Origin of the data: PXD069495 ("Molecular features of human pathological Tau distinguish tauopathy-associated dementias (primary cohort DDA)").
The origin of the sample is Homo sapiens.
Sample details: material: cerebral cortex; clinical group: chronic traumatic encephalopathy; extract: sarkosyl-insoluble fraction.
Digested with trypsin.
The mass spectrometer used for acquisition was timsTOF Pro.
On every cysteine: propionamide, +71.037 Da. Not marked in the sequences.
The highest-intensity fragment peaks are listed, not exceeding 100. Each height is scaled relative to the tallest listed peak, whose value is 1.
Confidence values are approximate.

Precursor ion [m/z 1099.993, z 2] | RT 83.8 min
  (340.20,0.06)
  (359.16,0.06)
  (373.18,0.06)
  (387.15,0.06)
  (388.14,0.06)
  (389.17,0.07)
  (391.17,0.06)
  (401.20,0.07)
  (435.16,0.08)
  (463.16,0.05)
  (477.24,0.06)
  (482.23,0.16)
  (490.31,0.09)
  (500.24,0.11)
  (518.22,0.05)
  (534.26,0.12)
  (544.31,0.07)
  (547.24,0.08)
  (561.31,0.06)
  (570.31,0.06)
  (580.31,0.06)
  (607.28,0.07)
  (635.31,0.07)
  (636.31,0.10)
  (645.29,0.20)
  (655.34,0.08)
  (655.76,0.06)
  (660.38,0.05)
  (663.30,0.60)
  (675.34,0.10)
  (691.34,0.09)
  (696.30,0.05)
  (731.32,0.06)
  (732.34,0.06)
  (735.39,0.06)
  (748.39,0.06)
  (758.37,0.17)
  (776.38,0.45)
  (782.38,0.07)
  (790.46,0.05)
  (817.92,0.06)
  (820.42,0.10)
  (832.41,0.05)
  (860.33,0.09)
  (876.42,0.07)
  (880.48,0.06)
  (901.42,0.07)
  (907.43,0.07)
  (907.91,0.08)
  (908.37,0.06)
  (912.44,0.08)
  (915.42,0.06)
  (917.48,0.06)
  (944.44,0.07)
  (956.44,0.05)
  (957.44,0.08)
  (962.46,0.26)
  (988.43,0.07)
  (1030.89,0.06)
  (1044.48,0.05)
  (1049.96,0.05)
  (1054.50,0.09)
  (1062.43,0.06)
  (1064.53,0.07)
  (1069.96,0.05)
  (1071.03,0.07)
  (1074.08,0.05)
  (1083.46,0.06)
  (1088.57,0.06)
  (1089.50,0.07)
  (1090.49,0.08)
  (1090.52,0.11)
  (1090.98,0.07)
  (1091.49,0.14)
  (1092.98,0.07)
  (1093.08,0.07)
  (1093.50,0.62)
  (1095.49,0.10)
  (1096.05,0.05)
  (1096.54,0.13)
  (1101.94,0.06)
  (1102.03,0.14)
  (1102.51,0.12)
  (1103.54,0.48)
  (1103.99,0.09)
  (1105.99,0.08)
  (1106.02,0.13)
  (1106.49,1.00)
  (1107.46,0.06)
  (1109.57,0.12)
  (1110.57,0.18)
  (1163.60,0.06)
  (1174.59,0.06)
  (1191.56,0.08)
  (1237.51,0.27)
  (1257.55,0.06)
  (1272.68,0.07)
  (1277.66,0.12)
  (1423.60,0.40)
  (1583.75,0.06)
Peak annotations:
mz,ion
696.30,y6
908.37,y8 +PD
1106.49,y10 +PT
1237.51,y11 +M
1423.60,y12 +W
500.24,b5
663.30,b6 +Y
776.38,b7 +I
962.46,b8 +W
1093.50,b9 +M
482.23,b5-H2O
645.29,b6-H2O
758.37,b7-H2O
944.44,b8-H2O
635.31,a6
748.39,a7
1090.98,precursor-H2O++
1091.49,precursor-NH3++
Candidate: EEGLAYIWMPTPDM[Oxidation]STEGR (prob. 0.90)
Modified residues: oxidation on M14; Chemical formula: C95H143N23O33S2; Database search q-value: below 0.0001; From protein: Laforin (EPM2A, O95278); Position in protein: 223-241; Protein's organism: Homo sapiens; Stretches of unproven order: E1-A5, P10-T11, P12-D13, M14-R19